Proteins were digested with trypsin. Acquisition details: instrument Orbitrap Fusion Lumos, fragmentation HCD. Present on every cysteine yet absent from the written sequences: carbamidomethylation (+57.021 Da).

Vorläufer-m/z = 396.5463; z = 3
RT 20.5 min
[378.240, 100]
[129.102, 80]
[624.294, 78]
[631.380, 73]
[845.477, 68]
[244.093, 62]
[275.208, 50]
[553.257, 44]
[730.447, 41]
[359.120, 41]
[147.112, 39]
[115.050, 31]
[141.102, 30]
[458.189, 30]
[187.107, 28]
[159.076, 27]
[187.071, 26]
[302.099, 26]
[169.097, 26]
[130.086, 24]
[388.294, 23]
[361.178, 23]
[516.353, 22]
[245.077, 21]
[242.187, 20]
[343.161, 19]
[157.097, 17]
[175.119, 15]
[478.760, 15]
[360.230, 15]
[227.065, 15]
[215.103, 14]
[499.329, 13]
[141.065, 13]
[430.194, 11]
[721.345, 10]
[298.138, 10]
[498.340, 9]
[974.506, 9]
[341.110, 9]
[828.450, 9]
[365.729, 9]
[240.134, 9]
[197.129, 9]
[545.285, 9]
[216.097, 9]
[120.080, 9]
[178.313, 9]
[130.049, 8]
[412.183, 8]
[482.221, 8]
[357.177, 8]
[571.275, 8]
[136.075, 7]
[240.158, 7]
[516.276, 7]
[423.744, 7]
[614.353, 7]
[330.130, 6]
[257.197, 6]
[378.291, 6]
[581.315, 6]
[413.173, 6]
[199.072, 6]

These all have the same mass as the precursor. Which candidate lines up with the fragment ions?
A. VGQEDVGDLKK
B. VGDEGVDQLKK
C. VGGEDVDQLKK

VGGEDVDQLKK (C). b and y ions that find a matching peak: 5 for A, 10 for B and 13 for C.

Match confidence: very strong, 99%
Fragment assignments: y1 at 147.112; y2 at 275.208; y3 at 388.294; y4 at 516.353; y5 at 631.380; y6 at 730.447; y6²⁺ at 365.729; y7 at 845.477; y8 at 974.506; y9²⁺ at 516.276; b2 at 157.097; b4 at 343.161; b5 at 458.189; y1-NH3 at 130.086; y2-H2O at 257.197; y4-H2O at 498.340; y4-NH3 at 499.329; y5-NH3 at 614.353; y7-NH3 at 828.450; y8-H2O²⁺ at 478.760; a2 at 129.102; a5 at 430.194; int. GGE at 244.093; int. GED at 302.099; int. DVD at 330.130; int. DQL at 357.177; int. GGED at 359.120
Probable co-eluting peptide: APAAFCR [z=2] - b2 at 169.097; y1 at 175.119; b3 at 240.134; y3 at 482.221; y4 at 553.257; y5 at 624.294; y6 at 721.345